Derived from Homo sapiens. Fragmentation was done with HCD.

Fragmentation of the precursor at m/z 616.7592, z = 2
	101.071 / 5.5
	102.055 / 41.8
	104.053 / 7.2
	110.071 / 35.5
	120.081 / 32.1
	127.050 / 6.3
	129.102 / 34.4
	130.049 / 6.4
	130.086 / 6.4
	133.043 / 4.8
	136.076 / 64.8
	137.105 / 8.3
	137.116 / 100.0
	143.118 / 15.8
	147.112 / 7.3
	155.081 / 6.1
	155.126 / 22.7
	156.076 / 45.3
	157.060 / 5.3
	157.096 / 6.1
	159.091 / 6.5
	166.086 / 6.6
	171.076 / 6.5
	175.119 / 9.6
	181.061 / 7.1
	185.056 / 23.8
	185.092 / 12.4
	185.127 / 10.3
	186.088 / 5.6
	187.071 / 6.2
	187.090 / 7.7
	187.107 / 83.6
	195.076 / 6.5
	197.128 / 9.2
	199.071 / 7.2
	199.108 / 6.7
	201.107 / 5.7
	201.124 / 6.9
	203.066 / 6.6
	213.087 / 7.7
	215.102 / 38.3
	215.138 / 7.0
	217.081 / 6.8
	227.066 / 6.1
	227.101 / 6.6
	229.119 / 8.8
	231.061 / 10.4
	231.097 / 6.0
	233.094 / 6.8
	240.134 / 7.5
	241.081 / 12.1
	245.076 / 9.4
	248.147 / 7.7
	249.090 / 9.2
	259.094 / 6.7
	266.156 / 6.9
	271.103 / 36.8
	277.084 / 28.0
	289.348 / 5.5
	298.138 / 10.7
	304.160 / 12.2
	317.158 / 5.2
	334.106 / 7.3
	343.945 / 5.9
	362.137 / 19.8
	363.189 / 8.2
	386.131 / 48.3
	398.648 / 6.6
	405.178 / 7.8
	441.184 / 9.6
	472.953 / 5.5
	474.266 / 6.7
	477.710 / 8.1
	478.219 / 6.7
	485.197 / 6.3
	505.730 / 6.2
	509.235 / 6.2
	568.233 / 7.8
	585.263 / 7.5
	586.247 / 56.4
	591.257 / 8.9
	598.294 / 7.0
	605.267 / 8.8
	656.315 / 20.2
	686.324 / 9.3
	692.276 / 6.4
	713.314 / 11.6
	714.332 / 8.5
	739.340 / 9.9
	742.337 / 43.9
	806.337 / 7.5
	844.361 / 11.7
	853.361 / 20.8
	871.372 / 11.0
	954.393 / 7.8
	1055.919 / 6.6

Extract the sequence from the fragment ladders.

Converting the precursor at m/z 616.7592 (2+) to neutral mass gives 1231.504 Da.

y series, reading in from the C-terminus, initial value water plus a proton (19.018):
y1 156.076: +137.058 = H
y2 271.103: +115.027 = D
y3 386.131: +115.028 = D
y4 485.197: +99.066 = V
y5 586.247: +101.050 = T
y(n) 742.337: +156.090 = a gap (could be R, or G + V, in either order)
y(n) 871.372: +129.035 = E
From the last y ion up to MH+: 361.14 = residues not identified by this step

From the N-terminus, the b series, with one proton (1.007) as its origin:
b2 215.102: +214.095 = a gap (could be D + V, in either order)
b3 362.137: +147.035 = M(+15.99)

Partial sequence: [gap 214.095]M[Oxidation]E[gap 156.090]TVDDH.

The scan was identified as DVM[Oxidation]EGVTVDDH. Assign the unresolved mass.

Gap 214.095 -> DV (214.095)
Gap 156.090 -> GV (156.090)
Total: 1231.503 Da calculated, 1231.504 Da from the precursor.

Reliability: 0.99
Peak annotations: 102.055 imm(E) | 104.053 imm(M) | 110.071 imm(H) | 156.076 y1+ | 187.107 a2+ | 215.102 b2+ | 271.103 y2+ | 298.138 b3-CH4SO+ | 334.106 internal M[Oxidation]EG | 362.137 b3+ | 386.131 y3+ | 485.197 y4+ | 568.233 y5-H2O+ | 586.247 y5+ | 742.337 y7+ | 853.361 y8-H2O+ | 871.372 y8+